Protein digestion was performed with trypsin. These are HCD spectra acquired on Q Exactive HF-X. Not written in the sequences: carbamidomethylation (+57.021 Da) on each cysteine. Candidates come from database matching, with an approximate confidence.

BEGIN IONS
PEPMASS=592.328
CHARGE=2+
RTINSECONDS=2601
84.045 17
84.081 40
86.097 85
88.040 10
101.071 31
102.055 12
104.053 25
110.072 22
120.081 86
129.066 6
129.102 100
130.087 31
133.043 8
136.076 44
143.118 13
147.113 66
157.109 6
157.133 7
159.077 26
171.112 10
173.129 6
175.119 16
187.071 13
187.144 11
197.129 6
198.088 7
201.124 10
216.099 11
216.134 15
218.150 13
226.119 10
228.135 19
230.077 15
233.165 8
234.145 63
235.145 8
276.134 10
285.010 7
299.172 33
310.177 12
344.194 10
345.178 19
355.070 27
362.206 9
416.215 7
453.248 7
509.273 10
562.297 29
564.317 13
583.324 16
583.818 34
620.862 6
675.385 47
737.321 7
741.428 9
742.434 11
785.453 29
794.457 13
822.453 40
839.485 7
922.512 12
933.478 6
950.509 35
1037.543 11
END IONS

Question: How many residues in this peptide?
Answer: Residues: 9.

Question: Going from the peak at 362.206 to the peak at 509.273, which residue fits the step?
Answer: Taking the difference yields 147.067, in agreement with phenylalanine (F), residue mass 147.068.

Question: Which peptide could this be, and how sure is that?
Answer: RYIEIFQSK (confidence 0.99)

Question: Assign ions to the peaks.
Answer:
ion	m/z
imm(E-H2O)	84.045
imm(K-NH3)	84.081
imm(L/I)	86.097
imm(Q)	101.071
imm(E)	102.055
imm(F)	120.081
y1-H2O+	129.102
y1-NH3+	130.087
imm(Y)	136.076
y1+	147.113
int(QS-H2O)	198.088
int(QS)	216.099
y2-H2O+	216.134
y2+	234.145
int(FQ)	276.134
y3-H2O+	344.194
y3-NH3+	345.178
y3+	362.206
y4+	509.273
b4+	562.297
parent-H2O++	583.324
parent-NH3++	583.818
b5+	675.385
a6+	794.457
b6+	822.453
a7+	922.512
b7-NH3+	933.478
b7+	950.509
b8+	1037.543

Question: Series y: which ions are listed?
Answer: y1, y2, y3 and y4.